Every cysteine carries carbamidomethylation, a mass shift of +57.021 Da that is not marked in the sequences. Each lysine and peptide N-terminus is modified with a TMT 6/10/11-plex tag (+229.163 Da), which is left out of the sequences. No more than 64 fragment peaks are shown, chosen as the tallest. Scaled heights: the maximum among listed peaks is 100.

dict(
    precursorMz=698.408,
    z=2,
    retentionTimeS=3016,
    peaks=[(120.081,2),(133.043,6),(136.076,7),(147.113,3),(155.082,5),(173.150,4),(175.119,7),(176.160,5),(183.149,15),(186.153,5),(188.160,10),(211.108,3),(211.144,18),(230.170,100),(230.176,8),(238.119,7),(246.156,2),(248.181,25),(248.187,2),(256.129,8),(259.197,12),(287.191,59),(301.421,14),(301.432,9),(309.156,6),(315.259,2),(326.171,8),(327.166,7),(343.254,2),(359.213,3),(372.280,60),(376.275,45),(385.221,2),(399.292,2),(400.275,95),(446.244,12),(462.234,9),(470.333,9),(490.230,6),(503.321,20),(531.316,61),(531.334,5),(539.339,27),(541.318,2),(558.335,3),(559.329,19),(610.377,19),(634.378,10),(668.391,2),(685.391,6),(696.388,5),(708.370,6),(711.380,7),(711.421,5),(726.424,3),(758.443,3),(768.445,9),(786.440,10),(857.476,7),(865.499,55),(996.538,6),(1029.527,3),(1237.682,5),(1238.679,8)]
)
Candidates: {"GLMPGTAYK": "almost certain"}
Modified residues: only the fixed ones; Explained intensity: 70%; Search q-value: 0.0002; Taxon: Mus musculus; Stretches of unproven order: none
Fragment annotation: 136.076 immonium Y, 155.082 int(PG), 230.170 intact tag, 238.119 int(PGT-18), 256.129 int(PGT), 259.197 a1, 287.191 b1, 327.166 int(PGTA), 372.280 a2, 376.275 y1, 400.275 b2, 490.230 int(PGTAY), 503.321 a3, 531.316 b3, 539.339 y2, 610.377 y3, 685.391 b5, 711.421 y4, 758.443 a6, 768.445 y5, 786.440 b6, 857.476 b7, 865.499 y6, 996.538 y7
Apparently also in the isolation window: ESLHCPLNEEVIAQAR (3+), giving 175.119 y1, 246.156 y2, 446.244 b2, 558.335 y5, 559.329 b3, 696.388 b4, 1029.527 y9

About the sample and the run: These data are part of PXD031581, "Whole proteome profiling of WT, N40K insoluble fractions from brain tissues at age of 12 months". Organism of origin: Mus musculus. Conditions of this sample: run type: fraction series; material: hippocampus; time: 12 months of age; extract: RIPA-insoluble fraction (8 M urea, 2% SDS); tmt mix: wild type and N40K transgenic; fraction: 28. The digest was prepared with trypsin. Instrument and fragmentation method: Q Exactive HF, HCD.